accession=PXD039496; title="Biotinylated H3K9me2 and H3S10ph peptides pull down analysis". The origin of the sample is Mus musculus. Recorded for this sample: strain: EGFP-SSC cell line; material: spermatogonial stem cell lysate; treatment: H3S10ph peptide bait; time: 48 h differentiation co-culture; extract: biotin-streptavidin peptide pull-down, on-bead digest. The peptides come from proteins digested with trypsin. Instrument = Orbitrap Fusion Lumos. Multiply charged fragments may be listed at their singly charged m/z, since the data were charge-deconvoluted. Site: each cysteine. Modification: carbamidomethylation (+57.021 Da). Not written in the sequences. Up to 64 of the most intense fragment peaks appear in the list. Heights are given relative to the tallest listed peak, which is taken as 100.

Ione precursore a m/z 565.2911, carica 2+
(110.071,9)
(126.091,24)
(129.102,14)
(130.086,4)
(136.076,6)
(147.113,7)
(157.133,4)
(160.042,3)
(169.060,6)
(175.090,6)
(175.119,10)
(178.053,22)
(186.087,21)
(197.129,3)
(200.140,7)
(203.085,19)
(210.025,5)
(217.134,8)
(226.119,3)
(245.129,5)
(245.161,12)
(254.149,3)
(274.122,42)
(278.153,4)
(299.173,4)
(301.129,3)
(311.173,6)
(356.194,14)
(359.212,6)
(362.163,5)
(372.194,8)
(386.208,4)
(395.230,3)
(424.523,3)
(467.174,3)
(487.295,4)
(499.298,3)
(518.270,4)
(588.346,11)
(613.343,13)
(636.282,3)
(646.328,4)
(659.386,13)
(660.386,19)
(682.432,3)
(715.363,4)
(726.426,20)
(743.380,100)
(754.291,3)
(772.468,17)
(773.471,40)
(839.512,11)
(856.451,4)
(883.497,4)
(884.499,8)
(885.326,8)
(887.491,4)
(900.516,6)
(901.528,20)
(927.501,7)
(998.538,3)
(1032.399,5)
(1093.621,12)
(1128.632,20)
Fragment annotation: 175.090 -> a2, 175.119 -> y1, 203.085 -> b2, 274.122 -> b3, 372.194 -> y6^2+, 518.270 -> y4, 646.328 -> y5, 743.380 -> y6, 927.501 -> y8, 998.538 -> y9
Peptide call: MAAIPQTQNR (prob. 99%)
Molecular formula: C46H80N16O15S
Theoretical neutral mass: 1128.5710 Da
Explained intensity: 30%
Cleavages seen: 7 of 9
Protein match: Polyadenylate-binding protein 1 (Pabpc1, P29341)
Organism: Mus musculus
Neutral mass: 1128.568 Da